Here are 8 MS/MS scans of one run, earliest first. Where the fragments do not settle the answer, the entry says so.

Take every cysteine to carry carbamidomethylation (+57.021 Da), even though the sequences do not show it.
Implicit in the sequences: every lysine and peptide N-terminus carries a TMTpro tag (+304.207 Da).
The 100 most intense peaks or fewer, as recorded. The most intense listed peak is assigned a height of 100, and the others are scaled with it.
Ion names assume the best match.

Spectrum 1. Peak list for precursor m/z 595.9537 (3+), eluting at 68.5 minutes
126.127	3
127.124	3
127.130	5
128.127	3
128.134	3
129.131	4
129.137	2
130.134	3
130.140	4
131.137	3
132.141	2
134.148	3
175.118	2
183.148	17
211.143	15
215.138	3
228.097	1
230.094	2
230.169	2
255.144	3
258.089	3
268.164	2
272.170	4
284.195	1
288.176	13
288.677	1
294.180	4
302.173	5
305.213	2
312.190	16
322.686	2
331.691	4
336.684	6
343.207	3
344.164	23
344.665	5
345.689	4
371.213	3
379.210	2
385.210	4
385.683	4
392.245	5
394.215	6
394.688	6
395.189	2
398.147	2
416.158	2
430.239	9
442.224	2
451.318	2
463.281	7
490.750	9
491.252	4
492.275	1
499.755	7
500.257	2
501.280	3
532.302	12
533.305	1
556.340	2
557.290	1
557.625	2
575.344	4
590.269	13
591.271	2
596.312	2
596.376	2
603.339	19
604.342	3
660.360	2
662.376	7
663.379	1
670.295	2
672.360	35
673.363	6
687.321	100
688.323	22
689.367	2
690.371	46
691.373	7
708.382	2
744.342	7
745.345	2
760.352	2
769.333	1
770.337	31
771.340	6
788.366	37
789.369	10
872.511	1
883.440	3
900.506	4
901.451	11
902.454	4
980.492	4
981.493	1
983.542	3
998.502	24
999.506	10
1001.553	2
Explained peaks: {"175.118": "y1", "272.170": "y2", "343.207": "y3", "430.239": "y4", "590.269": "y5", "687.321": "y6", "344.164": "y6^2", "788.366": "y7", "394.688": "y7^2", "901.451": "y8", "499.755": "y9^2", "392.245": "b1", "463.281": "b2", "255.144": "y2-NH3", "670.295": "y6-NH3", "385.683": "y7-H2O^2", "883.440": "y8-H2O", "442.224": "y8-H2O^2", "490.750": "y9-H2O^2", "532.302": "b3-H3PO4", "603.339": "b4-H3PO4", "690.371": "b5-H3PO4", "770.337": "b5-H2O", "900.506": "b7-H3PO4", "1001.553": "b8-H3PO4", "183.148": "PL-CO internal", "211.143": "PL internal", "215.138": "LT internal", "230.094": "PC-CO internal", "258.089": "PC internal", "294.180": "PLT-H2O internal", "312.190": "PLT internal", "416.158": "PCSA internal", "305.213": "intact tag", "126.127": "tag reporter", "127.124": "tag reporter", "127.130": "tag reporter", "128.127": "tag reporter", "128.134": "tag reporter", "129.131": "tag reporter", "129.137": "tag reporter", "130.134": "tag reporter", "130.140": "tag reporter", "131.137": "tag reporter", "132.141": "tag reporter", "134.148": "tag reporter", "344.665": "y6^2+i", "395.189": "y7^2+i", "491.252": "y9-H2O^2+i", "500.257": "y9^2+i", "533.305": "b3-H3PO4+i", "591.271": "y5+i", "604.342": "b4-H3PO4+i", "688.323": "y6+i", "691.373": "b5-H3PO4+i", "771.340": "b5-H2O+i", "789.369": "y7+i", "902.454": "y8+i"}
Peptide: SAS(+79.97)ASPLTPCSAPR (confident)
Mass error: -3.4 ppm | Bonds covered: 11 of 13 | Order not shown by the fragments: S3-S5

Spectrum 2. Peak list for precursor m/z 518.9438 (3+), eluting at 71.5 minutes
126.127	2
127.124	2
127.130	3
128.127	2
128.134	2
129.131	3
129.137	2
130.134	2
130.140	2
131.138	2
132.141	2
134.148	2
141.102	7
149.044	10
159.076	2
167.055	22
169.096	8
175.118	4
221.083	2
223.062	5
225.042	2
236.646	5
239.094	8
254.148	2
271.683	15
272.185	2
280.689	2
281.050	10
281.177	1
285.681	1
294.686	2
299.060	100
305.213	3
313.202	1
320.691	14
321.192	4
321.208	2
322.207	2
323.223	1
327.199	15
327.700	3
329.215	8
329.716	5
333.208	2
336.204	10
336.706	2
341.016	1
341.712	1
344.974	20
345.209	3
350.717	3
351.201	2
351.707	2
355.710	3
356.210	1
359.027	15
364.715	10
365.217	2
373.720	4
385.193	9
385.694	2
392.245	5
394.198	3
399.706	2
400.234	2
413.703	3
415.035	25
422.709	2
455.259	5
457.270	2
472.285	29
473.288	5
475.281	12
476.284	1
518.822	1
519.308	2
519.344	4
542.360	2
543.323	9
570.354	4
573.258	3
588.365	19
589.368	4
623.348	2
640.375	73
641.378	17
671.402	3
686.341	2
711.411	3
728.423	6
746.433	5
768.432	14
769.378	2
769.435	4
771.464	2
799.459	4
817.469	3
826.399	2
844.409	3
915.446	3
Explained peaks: {"175.118": "y1", "472.285": "y4", "236.646": "y4^2", "543.323": "y5", "640.375": "y6", "320.691": "y6^2", "711.411": "y7", "768.432": "y8", "392.245": "b1", "573.258": "b2", "686.341": "b3", "844.409": "b5", "915.446": "b6", "455.259": "y4-NH3", "623.348": "y6-NH3", "475.281": "b2-H3PO4", "588.365": "b3-H3PO4", "769.378": "b4-H2O", "746.433": "b5-H3PO4", "826.399": "b5-H2O", "817.469": "b6-H3PO4", "305.213": "intact tag", "126.127": "tag reporter", "127.124": "tag reporter", "127.130": "tag reporter", "128.127": "tag reporter", "128.134": "tag reporter", "129.131": "tag reporter", "129.137": "tag reporter", "130.134": "tag reporter", "130.140": "tag reporter", "131.138": "tag reporter", "132.141": "tag reporter", "134.148": "tag reporter", "321.192": "y6^2+i", "473.288": "y4+i", "476.284": "b2-H3PO4+i", "589.368": "b3-H3PO4+i", "641.378": "y6+i", "769.435": "y8+i"}
Peptide: ST(+79.97)LTGAPAPTVR (fairly confident)
Mass error: -2.8 ppm | Bonds covered: 9 of 11 | Order not shown by the fragments: P9-V11

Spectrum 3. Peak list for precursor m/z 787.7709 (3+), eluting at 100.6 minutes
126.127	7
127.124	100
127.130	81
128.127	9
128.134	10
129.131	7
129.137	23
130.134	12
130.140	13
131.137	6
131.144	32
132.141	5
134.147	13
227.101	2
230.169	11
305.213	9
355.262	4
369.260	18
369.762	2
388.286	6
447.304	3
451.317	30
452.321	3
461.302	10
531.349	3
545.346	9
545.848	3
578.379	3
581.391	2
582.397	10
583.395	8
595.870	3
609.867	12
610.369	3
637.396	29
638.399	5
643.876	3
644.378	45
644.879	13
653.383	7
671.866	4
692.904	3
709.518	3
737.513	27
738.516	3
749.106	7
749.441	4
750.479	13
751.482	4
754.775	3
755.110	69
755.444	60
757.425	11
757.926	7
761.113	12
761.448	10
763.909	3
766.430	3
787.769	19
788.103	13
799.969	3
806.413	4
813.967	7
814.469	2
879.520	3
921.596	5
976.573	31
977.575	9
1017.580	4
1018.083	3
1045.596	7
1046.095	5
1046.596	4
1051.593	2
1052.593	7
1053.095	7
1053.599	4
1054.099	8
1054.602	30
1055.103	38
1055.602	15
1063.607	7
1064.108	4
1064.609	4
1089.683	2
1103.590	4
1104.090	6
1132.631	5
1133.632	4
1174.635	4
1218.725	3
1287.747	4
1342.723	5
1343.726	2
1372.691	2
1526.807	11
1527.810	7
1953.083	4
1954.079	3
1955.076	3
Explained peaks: {"451.317": "y1", "637.396": "y2", "750.479": "y3", "879.520": "y4", "976.573": "y5", "737.513": "b1", "369.260": "b1^2", "921.596": "b3", "461.302": "b3^2", "1089.683": "b5", "545.346": "b5^2", "1218.725": "b6", "609.867": "b6^2", "806.413": "b9^2", "1045.596": "y6-H3PO4", "1174.635": "y7-H3PO4", "1342.723": "y9-H3PO4", "671.866": "y9-H3PO4^2", "1526.807": "y11-H3PO4", "763.909": "y11-H3PO4^2", "1287.747": "b7-H3PO4", "644.378": "b7-H3PO4^2", "692.904": "b8-H3PO4^2", "757.425": "b9-H3PO4^2", "813.967": "b10-H3PO4^2", "709.518": "a1", "755.110": "precursor-H3PO4^3", "787.769": "precursor^3", "227.101": "PE internal", "305.213": "intact tag", "126.127": "tag reporter", "127.124": "tag reporter", "127.130": "tag reporter", "128.127": "tag reporter", "128.134": "tag reporter", "129.131": "tag reporter", "129.137": "tag reporter", "130.134": "tag reporter", "130.140": "tag reporter", "131.137": "tag reporter", "131.144": "tag reporter", "132.141": "tag reporter", "134.147": "tag reporter", "369.762": "b1^2+i", "452.321": "y1+i", "545.848": "b5^2+i", "610.369": "b6^2+i", "638.399": "y2+i", "644.879": "b7-H3PO4^2+i", "738.516": "b1+i", "751.482": "y3+i", "755.444": "precursor-H3PO4^3+i", "757.926": "b9-H3PO4^2+i", "788.103": "precursor^3+i", "814.469": "b10-H3PO4^2+i", "977.575": "y5+i", "1046.596": "y6-H3PO4+i", "1343.726": "y9-H3PO4+i", "1527.810": "y11-H3PO4+i"}
Peptide: KPSPAES(+79.97)PELWK (confident)
Mass error: -2.3 ppm | Bonds covered: 9 of 11 | Order not shown by the fragments: P2-S3, P4-A5

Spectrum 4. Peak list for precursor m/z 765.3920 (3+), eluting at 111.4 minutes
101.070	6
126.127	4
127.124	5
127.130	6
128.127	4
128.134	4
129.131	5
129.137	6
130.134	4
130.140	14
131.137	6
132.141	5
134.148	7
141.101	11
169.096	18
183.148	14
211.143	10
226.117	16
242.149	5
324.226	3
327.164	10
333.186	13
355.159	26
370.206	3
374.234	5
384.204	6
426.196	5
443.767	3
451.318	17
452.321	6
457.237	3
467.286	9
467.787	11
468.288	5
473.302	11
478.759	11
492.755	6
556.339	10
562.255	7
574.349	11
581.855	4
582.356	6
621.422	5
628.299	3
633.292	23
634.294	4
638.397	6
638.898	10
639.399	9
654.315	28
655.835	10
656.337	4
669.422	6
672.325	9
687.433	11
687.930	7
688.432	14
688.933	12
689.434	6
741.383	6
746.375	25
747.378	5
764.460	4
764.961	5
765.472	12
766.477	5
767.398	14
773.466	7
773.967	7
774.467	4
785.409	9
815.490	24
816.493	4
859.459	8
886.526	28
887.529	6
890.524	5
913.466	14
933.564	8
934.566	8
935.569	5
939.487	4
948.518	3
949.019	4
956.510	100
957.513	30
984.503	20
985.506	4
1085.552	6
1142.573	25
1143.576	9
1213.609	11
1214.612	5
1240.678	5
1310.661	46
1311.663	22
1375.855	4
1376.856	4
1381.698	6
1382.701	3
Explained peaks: {"333.186": "y3", "562.255": "y5", "633.292": "y6", "746.375": "y7", "859.459": "y8", "956.510": "y9", "478.759": "y9^2", "1085.552": "y10", "1142.573": "y11", "1213.609": "y12", "1310.661": "y13", "655.835": "y13^2", "1381.698": "y14", "672.325": "b3", "785.409": "b4", "913.466": "b5", "984.503": "b6", "939.487": "y9-NH3", "473.302": "b2-H3PO4", "574.349": "b3-H3PO4", "654.315": "b3-H2O", "687.433": "b4-H3PO4", "767.398": "b4-H2O", "815.490": "b5-H3PO4", "886.526": "b6-H3PO4", "1240.678": "b10-H3PO4", "141.101": "AP-CO internal", "169.096": "AP internal", "183.148": "PL-CO internal", "211.143": "PL internal", "226.117": "PAG internal", "242.149": "IQ internal", "324.226": "PLL internal", "355.159": "PAGE internal", "101.070": "immonium Q", "126.127": "tag reporter", "127.124": "tag reporter", "127.130": "tag reporter", "128.127": "tag reporter", "128.134": "tag reporter", "129.131": "tag reporter", "129.137": "tag reporter", "130.134": "tag reporter", "130.140": "tag reporter", "131.137": "tag reporter", "132.141": "tag reporter", "134.148": "tag reporter", "634.294": "y6+i", "656.337": "y13^2+i", "747.378": "y7+i", "816.493": "b5-H3PO4+i", "887.529": "b6-H3PO4+i", "957.513": "y9+i", "985.506": "b6+i", "1143.576": "y11+i", "1214.612": "y12+i", "1311.663": "y13+i", "1382.701": "y14+i"}
Peptide: S(+79.97)VTIQAPAGEPLLANDSAR (confident)
Mass error: -4.3 ppm | Bonds covered: 13 of 18 | Order not shown by the fragments: S1-T3, N15-D16, S17-R19

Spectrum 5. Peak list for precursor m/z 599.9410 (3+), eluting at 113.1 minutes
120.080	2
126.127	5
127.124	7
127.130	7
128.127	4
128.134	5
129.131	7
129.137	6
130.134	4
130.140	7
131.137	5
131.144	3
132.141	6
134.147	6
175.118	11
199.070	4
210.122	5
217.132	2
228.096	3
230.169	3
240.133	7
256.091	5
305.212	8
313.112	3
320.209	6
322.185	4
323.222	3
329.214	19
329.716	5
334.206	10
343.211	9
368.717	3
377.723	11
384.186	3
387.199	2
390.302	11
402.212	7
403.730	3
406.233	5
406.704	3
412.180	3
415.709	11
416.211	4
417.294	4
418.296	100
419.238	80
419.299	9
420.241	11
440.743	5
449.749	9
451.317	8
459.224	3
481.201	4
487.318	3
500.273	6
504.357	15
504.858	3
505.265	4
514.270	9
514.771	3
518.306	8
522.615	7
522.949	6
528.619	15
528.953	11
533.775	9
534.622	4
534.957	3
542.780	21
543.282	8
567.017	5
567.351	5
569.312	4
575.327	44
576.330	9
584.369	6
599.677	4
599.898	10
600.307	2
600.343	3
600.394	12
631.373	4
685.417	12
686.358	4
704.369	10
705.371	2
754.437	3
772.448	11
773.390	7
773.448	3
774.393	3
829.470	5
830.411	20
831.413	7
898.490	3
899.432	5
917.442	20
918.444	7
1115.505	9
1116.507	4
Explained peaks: {"175.118": "y1", "322.185": "y2", "419.238": "y3", "210.122": "y3^2", "518.306": "y4", "575.327": "y5", "704.369": "y6", "418.296": "b1", "402.212": "y3-NH3", "686.358": "y6-H2O", "773.390": "y7-H3PO4", "387.199": "y7-H3PO4^2", "830.411": "y8-H3PO4", "415.709": "y8-H3PO4^2", "917.442": "y9-H3PO4", "459.224": "y9-H3PO4^2", "584.369": "b3-H2O", "685.417": "b4-H3PO4", "772.448": "b5-H3PO4", "829.470": "b6-H3PO4", "390.302": "a1", "120.080": "immonium F", "305.212": "intact tag", "126.127": "tag reporter", "127.124": "tag reporter", "127.130": "tag reporter", "128.127": "tag reporter", "128.134": "tag reporter", "129.131": "tag reporter", "129.137": "tag reporter", "130.134": "tag reporter", "130.140": "tag reporter", "131.137": "tag reporter", "131.144": "tag reporter", "132.141": "tag reporter", "134.147": "tag reporter", "416.211": "y8-H3PO4^2+i", "419.299": "b1+i", "420.241": "y3+i", "576.330": "y5+i", "705.371": "y6+i", "773.448": "b5-H3PO4+i", "774.393": "y7-H3PO4+i", "831.413": "y8-H3PO4+i", "918.444": "y9-H3PO4+i"}
Peptide: LPST(+79.97)SGS(+79.97)EGVPFR (leaning); else LPS(+79.97)TSGS(+79.97)EGVPFR (doubtful)

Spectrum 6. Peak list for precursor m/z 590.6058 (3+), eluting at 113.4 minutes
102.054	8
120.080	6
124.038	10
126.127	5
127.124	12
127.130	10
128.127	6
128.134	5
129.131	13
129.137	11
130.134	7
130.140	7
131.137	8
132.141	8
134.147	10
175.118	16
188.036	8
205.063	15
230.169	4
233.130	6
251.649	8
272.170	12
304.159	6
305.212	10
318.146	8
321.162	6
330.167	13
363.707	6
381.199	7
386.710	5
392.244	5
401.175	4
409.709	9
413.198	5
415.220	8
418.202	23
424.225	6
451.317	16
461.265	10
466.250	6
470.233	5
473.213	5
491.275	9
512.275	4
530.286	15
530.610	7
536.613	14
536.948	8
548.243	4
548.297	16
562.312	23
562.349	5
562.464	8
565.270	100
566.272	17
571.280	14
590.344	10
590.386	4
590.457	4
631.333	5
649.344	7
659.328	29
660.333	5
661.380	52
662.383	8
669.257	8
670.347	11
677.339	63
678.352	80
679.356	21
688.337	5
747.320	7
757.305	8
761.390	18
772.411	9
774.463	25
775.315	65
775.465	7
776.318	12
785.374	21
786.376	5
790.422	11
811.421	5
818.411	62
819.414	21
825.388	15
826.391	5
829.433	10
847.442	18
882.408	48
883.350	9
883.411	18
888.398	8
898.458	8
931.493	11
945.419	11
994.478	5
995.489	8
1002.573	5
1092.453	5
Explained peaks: {"175.118": "y1", "304.159": "y2", "418.202": "y3", "565.270": "y4", "678.352": "y5", "825.388": "y6", "413.198": "y6^2", "882.408": "y7", "995.489": "y8", "392.244": "b1", "775.315": "b4", "888.398": "b5", "945.419": "b6", "1092.453": "b7", "401.175": "y3-NH3", "548.243": "y4-NH3", "761.390": "y6-CH4SO", "381.199": "y6-CH4SO^2", "818.411": "y7-CH4SO", "931.493": "y8-CH4SO", "461.265": "b2-H3PO4", "548.297": "b3-H3PO4", "677.339": "b4-H3PO4", "757.305": "b4-H2O", "790.422": "b5-H3PO4", "847.442": "b6-H3PO4", "994.478": "b7-H3PO4", "747.320": "a4", "205.063": "GM(+15.99) internal", "318.146": "LGM(+15.99) internal", "102.054": "immonium E", "120.080": "immonium F", "305.212": "intact tag", "126.127": "tag reporter", "127.124": "tag reporter", "127.130": "tag reporter", "128.127": "tag reporter", "128.134": "tag reporter", "129.131": "tag reporter", "129.137": "tag reporter", "130.134": "tag reporter", "130.140": "tag reporter", "131.137": "tag reporter", "132.141": "tag reporter", "134.147": "tag reporter", "566.272": "y4+i", "679.356": "y5+i", "776.318": "b4+i", "819.414": "y7-CH4SO+i", "826.391": "y6+i", "883.411": "y7+i"}
Peptide: SS(+79.97)SELGM(+15.99)IFNER (fairly confident); else SSS(+79.97)ELGM(+15.99)IFNER (doubtful)
Mass error: -4.1 ppm | Bonds covered: 9 of 11 | Order not shown by the fragments: S2-E4

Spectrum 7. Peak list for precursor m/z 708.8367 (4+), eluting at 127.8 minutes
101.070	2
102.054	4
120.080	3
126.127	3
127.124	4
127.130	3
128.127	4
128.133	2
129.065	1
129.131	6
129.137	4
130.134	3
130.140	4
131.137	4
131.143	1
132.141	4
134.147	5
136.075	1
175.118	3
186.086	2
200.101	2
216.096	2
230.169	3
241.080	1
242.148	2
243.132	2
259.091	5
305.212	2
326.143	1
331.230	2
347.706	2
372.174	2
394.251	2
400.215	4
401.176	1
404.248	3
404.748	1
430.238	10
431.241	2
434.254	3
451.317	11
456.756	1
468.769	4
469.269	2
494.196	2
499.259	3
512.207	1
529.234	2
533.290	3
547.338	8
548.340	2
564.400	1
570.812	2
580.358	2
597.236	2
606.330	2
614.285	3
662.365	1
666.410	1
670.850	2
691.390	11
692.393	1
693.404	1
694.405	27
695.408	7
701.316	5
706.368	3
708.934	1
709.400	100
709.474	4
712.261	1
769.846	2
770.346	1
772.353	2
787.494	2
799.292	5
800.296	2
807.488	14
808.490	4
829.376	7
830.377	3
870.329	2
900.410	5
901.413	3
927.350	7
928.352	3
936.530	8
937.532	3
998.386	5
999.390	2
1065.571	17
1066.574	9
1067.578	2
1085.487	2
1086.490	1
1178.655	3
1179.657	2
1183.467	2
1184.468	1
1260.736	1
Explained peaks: {"175.118": "y1", "430.238": "y4", "597.236": "y5", "712.261": "y6", "799.292": "y7", "870.329": "y8", "927.350": "y9", "998.386": "y10", "1183.467": "y12", "434.254": "b1", "547.338": "b2", "694.405": "b3", "807.488": "b4", "936.530": "b5", "1065.571": "b6", "1178.655": "b7", "499.259": "y5-H3PO4", "614.285": "y6-H3PO4", "701.316": "y7-H3PO4", "772.353": "y8-H3PO4", "829.376": "y9-H3PO4", "900.410": "y10-H3PO4", "1085.487": "y12-H3PO4", "666.410": "a3", "129.065": "AG internal", "186.086": "QG internal", "200.101": "QA internal", "216.096": "SQ internal", "241.080": "EE-H2O internal", "242.148": "IQ internal", "243.132": "IE internal", "259.091": "EE internal", "372.174": "IEE internal", "401.176": "SQGQ internal", "101.070": "immonium Q", "102.054": "immonium E", "120.080": "immonium F", "305.212": "intact tag", "126.127": "tag reporter", "127.124": "tag reporter", "127.130": "tag reporter", "128.127": "tag reporter", "128.133": "tag reporter", "129.131": "tag reporter", "129.137": "tag reporter", "130.134": "tag reporter", "130.140": "tag reporter", "131.137": "tag reporter", "131.143": "tag reporter", "132.141": "tag reporter", "134.147": "tag reporter", "431.241": "y4+i", "548.340": "b2+i", "695.408": "b3+i", "800.296": "y7+i", "808.490": "b4+i", "830.377": "y9-H3PO4+i", "901.413": "y10-H3PO4+i", "928.352": "y9+i", "937.532": "b5+i", "999.390": "y10+i", "1066.574": "b6+i", "1067.578": "b6+2i", "1086.490": "y12-H3PO4+i", "1179.657": "b7+i", "1184.468": "y12+i"}
Peptide: ELFIEEIQAGSQGQAGASDS(+79.97)PSAR (confident)
Mass error: -4.3 ppm | Bonds covered: 16 of 23 | Order not shown by the fragments: Q8-Q12, G13-Q14, P21-A23

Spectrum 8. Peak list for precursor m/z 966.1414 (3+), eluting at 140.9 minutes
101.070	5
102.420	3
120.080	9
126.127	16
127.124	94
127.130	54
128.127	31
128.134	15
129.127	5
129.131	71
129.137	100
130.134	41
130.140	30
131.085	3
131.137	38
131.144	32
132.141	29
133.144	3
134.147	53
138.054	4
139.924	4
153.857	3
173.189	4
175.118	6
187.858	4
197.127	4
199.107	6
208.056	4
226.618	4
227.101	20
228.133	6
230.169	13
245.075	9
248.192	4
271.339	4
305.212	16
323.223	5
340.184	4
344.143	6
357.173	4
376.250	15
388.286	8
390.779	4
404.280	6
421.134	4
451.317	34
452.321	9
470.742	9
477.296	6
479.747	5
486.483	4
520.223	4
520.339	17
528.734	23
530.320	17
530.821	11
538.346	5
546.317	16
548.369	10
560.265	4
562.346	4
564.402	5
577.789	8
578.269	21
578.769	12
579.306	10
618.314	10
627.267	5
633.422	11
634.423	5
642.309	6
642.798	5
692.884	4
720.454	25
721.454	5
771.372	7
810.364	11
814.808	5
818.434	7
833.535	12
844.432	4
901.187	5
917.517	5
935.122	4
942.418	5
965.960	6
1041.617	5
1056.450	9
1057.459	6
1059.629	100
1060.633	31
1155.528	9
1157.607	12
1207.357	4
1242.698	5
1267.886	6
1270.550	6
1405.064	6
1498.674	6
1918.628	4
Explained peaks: {"451.317": "y1", "618.314": "y2", "818.434": "y4", "1157.607": "y7", "579.306": "y7^2", "376.250": "b1", "477.296": "b2", "942.418": "b6", "1155.528": "b8", "1270.550": "b9", "1498.674": "b11", "520.339": "y2-H3PO4", "633.422": "y3-H3PO4", "720.454": "y4-H3PO4", "833.535": "y5-H3PO4", "1059.629": "y7-H3PO4", "530.320": "y7-H3PO4^2", "546.317": "b3-H3PO4", "810.364": "b5-H2O", "199.107": "PE-CO internal", "227.101": "PE internal", "228.133": "VQ internal", "245.075": "DE internal", "340.184": "IPE internal", "344.143": "VDE internal", "357.173": "EVQ internal", "627.267": "PSNNVD internal", "101.070": "immonium Q", "305.212": "intact tag", "126.127": "tag reporter", "127.124": "tag reporter", "127.130": "tag reporter", "128.127": "tag reporter", "128.134": "tag reporter", "129.127": "tag reporter", "129.131": "tag reporter", "129.137": "tag reporter", "130.134": "tag reporter", "130.140": "tag reporter", "131.137": "tag reporter", "131.144": "tag reporter", "132.141": "tag reporter", "133.144": "tag reporter", "134.147": "tag reporter", "452.321": "y1+i", "530.821": "y7-H3PO4^2+i", "634.423": "y3-H3PO4+i", "721.454": "y4-H3PO4+i", "1060.633": "y7-H3PO4+i"}
Peptide: ATS(+79.97)PSNNVDEVQIPEISLS(+79.97)K (fairly confident)
Mass error: -4.9 ppm | Bonds covered: 10 of 19 | Order not shown by the fragments: S3-N6, N7-V8, E10-V11, Q12-I13, P14-I16, S17-L18

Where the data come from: Phosphoproteomics runs (pSer/pThr/pTyr) of TMT-labelled multiplexed samples, acquired in several TMT batches, each fractionated before LC-MS. Conditions of this sample: fraction: 6. Cleavage enzyme: trypsin. Dissociation method: HCD.